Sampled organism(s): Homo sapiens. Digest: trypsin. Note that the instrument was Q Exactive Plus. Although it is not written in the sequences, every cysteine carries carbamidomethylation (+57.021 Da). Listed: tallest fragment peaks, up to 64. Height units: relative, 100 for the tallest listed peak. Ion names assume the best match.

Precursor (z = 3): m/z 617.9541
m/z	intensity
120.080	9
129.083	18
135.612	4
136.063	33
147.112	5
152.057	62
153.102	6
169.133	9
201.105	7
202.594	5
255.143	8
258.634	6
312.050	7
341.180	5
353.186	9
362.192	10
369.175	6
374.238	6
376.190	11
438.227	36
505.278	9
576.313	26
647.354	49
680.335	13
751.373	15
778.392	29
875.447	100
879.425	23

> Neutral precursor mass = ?
M = (m/z − 1.00728) × 3 = 1850.840 Da.

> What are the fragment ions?
y1+ 147.112
y4+ 374.238
y5+ 505.278
y6+ 576.313
y7+ 647.354
y8+ 778.392
y9+ 875.447
y9++ 438.227
b3-H3PO4+ 255.143
b8-H3PO4+ 680.335
b9-H3PO4+ 751.373
b9-H3PO4++ 376.190
b10-H3PO4+ 879.425
internal PVGD 369.175

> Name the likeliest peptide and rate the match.
1. GS(+79.97)KPVGDGAQPMAAMGGLK | 0.99

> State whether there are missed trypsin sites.
No missed cleavages.